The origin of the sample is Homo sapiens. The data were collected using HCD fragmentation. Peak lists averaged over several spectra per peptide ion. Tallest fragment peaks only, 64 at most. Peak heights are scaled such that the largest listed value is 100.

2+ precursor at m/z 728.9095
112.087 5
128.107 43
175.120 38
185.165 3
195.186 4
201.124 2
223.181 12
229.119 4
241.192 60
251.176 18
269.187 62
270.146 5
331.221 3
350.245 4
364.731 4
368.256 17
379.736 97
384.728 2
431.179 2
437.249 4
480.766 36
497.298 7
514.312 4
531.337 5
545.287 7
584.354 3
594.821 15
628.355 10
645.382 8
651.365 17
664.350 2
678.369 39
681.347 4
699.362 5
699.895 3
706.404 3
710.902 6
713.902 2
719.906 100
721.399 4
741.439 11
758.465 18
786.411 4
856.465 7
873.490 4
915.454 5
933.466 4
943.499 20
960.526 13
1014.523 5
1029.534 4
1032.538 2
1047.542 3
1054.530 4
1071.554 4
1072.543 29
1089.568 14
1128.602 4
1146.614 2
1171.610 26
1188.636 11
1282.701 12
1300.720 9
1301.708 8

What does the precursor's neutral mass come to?
Using (m/z − 1.00728) × 2, the mass is 1455.804 Da.

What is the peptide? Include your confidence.
[Acetyl]-LLVESDINSIRR - 99%

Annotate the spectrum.
y1 (175.120), y2 (331.221), y4 (531.337), y5 (645.382), y6 (758.465), y6^2 (379.736), y7 (873.490), y7^2 (437.249), y8 (960.526), y8^2 (480.766), y9 (1089.568), y9^2 (545.287), y10 (1188.636), y10^2 (594.821), y11^2 (651.365), b2 (269.187), b3 (368.256), b4 (497.298), b6 (699.362), b11 (1282.701), y4-NH3 (514.312), y5-NH3 (628.355), y6-NH3 (741.439), y7-NH3 (856.465), y8-NH3 (943.499), y9-H2O (1071.554), y9-NH3 (1072.543), y10-NH3 (1171.610), b2-H2O (251.176), b3-H2O (350.245), b6-H2O (681.347), a1 (128.107), a2 (241.192), precursor-H2O^2 (719.906), int(SI) (201.124), int(VE) (229.119), int(VESD) (431.179), imm R-NH3 (112.087)

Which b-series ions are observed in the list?
b2, b3, b4, b6 and b11.